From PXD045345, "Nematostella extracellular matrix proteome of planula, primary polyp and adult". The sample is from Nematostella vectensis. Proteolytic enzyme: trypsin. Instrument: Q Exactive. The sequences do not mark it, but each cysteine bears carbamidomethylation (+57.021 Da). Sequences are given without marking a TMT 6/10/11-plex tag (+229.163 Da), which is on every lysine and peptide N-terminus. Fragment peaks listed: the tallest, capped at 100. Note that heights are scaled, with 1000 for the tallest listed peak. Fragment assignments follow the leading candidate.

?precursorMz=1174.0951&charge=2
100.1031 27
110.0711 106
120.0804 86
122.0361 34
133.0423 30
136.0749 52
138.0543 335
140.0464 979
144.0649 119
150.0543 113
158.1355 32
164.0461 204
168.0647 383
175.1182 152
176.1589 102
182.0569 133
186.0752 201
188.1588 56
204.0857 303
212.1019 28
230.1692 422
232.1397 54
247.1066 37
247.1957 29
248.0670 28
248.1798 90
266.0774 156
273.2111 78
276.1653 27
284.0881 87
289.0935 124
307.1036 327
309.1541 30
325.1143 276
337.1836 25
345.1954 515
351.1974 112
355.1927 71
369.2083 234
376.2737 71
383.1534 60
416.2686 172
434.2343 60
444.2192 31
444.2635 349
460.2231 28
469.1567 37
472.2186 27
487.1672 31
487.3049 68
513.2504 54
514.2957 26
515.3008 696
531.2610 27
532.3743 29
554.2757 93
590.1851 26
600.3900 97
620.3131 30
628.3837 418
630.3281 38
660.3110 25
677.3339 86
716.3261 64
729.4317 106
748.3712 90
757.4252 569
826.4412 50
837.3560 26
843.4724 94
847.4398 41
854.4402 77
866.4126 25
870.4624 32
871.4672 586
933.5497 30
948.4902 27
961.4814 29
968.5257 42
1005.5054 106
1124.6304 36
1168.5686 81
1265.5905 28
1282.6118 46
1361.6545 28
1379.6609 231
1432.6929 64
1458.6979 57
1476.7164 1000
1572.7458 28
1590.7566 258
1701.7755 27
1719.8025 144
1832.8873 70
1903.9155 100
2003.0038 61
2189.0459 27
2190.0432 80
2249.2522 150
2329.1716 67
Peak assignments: 175.1182 y1 | 276.1653 y2 | 434.2343 y4 | 620.3131 y5 | 677.3339 y6 | 748.3712 y7 | 847.4398 y8 | 948.4902 y9 | 1005.5054 y10 | 1168.5686 y11 | 1282.6118 y12 | 1379.6609 y13 | 1476.7164 y14 | 1590.7566 y15 | 1719.8025 y16 | 1832.8873 y17 | 1903.9155 y18 | 2003.0038 y19 | 345.1954 b1 | 444.2635 b2 | 515.3008 b3 | 628.3837 b4 | 757.4252 b5 | 871.4672 b6 | 968.5257 b7 | 660.3110 y6-NH3 | 1265.5905 y12-NH3 | 1361.6545 y13-H2O | 1458.6979 y14-H2O | 1572.7458 y15-H2O | 1701.7755 y16-H2O | 854.4402 b6-NH3 | 416.2686 a2 | 487.3049 a3 | 600.3900 a4 | 729.4317 a5 | 843.4724 a6 | 212.1019 int NP | 309.1541 int NPP | 472.2186 int PPNY | 136.0749 immonium Y | 230.1692 intact tag
Peptide call: DVALENPPNYGTVAGWGTTR
Assignment confidence: almost certain
Mass error: -2.2 ppm; Cleavages seen: 18 of 19; Neutral mass: 2346.176 Da